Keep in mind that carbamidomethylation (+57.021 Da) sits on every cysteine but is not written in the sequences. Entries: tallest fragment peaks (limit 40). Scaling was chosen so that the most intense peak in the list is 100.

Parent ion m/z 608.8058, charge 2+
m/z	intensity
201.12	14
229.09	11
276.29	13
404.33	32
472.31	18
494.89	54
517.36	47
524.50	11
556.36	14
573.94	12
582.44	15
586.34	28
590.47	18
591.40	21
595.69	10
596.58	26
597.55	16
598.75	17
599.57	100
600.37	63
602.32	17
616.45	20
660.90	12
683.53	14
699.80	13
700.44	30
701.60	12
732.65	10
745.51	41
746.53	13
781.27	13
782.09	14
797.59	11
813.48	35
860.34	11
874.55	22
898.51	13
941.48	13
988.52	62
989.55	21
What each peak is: 276.29: y2; 404.33: y3; 517.36: y4; 616.45: y5; 745.51: y6; 874.55: y7; 988.52: y8; 494.89: y8++; 229.09: b2; 472.31: b4; 700.44: b6; 813.48: b7; 941.48: b8; 201.12: a2; 599.57: prec-H2O++; 701.60: b6 isotope; 746.53: y6 isotope; 989.55: y8 isotope
Suggested sequence: DINEEVLQEK, 99%
Mods: none
Matched intensity: 60%
Residues whose order the peaks leave open: D1-I2, E9-K10

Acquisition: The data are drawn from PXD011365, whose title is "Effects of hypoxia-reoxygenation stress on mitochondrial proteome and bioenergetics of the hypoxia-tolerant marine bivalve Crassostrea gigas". Organism: Magallana gigas. Conditions of this sample: material: gill mitochondria; extract: phosphoprotein-enriched mitochondrial proteins. Cleavage enzyme: trypsin. Low-resolution MS/MS; allow 0.5 m/z on fragment masses.